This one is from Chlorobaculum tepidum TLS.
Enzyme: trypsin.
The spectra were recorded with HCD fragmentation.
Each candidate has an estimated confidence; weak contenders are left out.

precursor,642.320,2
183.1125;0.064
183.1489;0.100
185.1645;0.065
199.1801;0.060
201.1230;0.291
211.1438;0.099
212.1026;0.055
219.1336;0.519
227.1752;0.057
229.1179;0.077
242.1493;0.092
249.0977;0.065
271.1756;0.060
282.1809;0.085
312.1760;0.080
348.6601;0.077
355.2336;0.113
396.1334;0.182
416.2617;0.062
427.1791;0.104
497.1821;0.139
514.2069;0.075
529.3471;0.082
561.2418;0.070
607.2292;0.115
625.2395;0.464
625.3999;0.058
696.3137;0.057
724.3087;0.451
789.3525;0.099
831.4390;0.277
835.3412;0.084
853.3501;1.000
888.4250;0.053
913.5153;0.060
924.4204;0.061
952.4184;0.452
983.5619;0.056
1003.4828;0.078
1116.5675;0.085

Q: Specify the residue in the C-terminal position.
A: Leucine or isoleucine (L/I)

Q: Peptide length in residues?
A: Residues: 11.

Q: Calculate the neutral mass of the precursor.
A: The m/z less the proton mass (1.00728), all multiplied by 2, is 1282.625 Da.

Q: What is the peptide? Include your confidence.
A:
  (pyro)-QHM(ox)TQVEVLSL [0.99]

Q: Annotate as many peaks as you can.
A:
- y2-H2O, 201.1230
- y2, 219.1336
- int(VE), 229.1179
- b2, 249.0977
- b3, 396.1334
- b7^2+, 427.1791
- b4, 497.1821
- int(HM(ox)TQ), 514.2069
- b5-CH4SO, 561.2418
- b5-H2O, 607.2292
- b5, 625.2395
- a6, 696.3137
- b6, 724.3087
- b7-CH4SO, 789.3525
- b7-H2O, 835.3412
- b7, 853.3501
- b8-CH4SO, 888.4250
- a8, 924.4204
- b8, 952.4184

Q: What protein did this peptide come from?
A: Large ribosomal subunit protein bL21 (rplU, Q8KCB8), residues 85 to 95.

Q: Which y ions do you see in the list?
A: y2.